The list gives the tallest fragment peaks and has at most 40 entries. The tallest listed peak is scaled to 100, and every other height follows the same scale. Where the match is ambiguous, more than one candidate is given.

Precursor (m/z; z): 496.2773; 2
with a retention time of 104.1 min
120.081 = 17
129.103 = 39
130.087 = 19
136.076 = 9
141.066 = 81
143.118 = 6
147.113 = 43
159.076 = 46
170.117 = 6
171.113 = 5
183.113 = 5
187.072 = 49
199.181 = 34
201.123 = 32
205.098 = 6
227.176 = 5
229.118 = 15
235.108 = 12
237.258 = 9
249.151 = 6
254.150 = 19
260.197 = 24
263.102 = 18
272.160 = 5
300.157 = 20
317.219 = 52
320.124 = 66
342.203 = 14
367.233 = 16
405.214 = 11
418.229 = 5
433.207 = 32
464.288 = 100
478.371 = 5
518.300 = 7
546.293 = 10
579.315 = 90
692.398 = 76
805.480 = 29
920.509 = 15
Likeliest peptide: ADLIDFGLK
Match confidence: firm
Alternative assignments: none
Precursor error: +1.5 ppm
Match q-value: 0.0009
Protein match: Probable mannosyl-oligosaccharide alpha-1,2-mannosidase 1B (mns1B, Q4WRZ5)
Observed mass: 990.540 Da
Ion assignments:
147.113: y(1)
260.197: y(2)
317.219: y(3)
464.288: y(4)
579.315: y(5)
692.398: y(6)
805.480: y(7)
920.509: y(8)
187.072: b(2)
300.157: b(3)
129.103: y(1)-H2O
130.087: y(1)-NH3
159.076: a(2)
272.160: a(3)
143.118: internal GL-CO
171.113: internal GL
199.181: internal LI-CO
201.123: internal DL-CO
205.098: internal FG
227.176: internal LI
229.118: internal DL
235.108: internal DF-CO
263.102: internal DF
320.124: internal DFG
342.203: internal DLI
433.207: internal IDFG
120.081: immonium F

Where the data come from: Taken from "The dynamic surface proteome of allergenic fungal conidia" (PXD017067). Experimental condition: strain: CEA10; material: resting conidia. Proteolytic enzyme: trypsin. The instrument was Q Exactive.